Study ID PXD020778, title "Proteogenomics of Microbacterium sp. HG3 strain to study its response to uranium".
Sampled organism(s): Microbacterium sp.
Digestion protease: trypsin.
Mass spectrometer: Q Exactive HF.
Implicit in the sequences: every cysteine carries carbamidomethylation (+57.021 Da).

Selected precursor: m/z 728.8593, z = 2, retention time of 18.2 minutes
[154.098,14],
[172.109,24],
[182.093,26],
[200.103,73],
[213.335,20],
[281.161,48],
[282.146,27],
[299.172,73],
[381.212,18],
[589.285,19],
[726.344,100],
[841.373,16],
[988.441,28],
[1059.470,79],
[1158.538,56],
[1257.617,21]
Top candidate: QAVVAFDHGYHGR 99%
Modifications: none
Elemental formula: C65H93N21O18
Error: +2.3 ppm
Matched intensity: 95%
Cleavages seen: 7 of 12
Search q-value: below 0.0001
Peaks accounted for: 726.34 is y6+, 1059.47 is y9+, 200.10 is b2+, 299.17 is b3+, 1158.54 is y10+, 281.16 is b3-H2O+, 988.44 is y8+, 282.15 is b3-NH3+, 182.09 is b2-H2O+, 172.11 is a2+, 1257.62 is y11+, 589.29 is y5+, 381.21 is b4-NH3+, 841.37 is y7+